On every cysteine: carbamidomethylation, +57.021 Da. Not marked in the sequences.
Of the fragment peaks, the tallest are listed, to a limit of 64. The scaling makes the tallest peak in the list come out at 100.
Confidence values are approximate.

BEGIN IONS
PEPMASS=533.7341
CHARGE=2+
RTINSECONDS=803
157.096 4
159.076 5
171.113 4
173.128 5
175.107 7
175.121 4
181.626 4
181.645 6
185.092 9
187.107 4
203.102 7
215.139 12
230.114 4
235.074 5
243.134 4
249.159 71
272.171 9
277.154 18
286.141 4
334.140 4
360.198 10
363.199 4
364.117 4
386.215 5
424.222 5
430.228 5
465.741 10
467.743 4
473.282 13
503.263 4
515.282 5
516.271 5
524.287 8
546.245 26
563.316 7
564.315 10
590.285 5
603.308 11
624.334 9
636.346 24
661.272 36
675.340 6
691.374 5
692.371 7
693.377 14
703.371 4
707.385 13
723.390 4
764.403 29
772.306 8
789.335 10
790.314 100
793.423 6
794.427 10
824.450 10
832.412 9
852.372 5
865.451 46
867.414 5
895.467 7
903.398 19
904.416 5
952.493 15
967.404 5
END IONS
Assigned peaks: y1 +R 175.121 | y2 +P 272.171 | y3 +N 386.215 | y4 +C 546.245 | y5 +N[Deamidated] 661.272 | y6 +E 790.314 | y7 +L 903.398 | b2 +YL 277.154 | y6-H2O 772.306 | a2 249.159
Matches: {"YLEN[Deamidated]CNPR": "99%"}
Formula: C44H67N13O16S
Calculated monoisotopic mass: 1065.4549 Da
Share of listed intensity explained: 40%
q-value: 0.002
From protein: Dolichol-phosphate mannosyltransferase (DPM1, P14020)
Protein's organism: Saccharomyces cerevisiae
Neutral mass: 1065.454 Da
Stretches of unproven order: none

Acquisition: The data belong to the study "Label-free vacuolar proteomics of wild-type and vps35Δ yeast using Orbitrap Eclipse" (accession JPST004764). The specimen is from Saccharomyces cerevisiae. Sample details: strain: BY4741; material: isolated vacuoles; genotype: vps35 deletion; time: stationary phase. The protease used was trypsin. Instrument: Orbitrap Eclipse; fragmentation: HCD.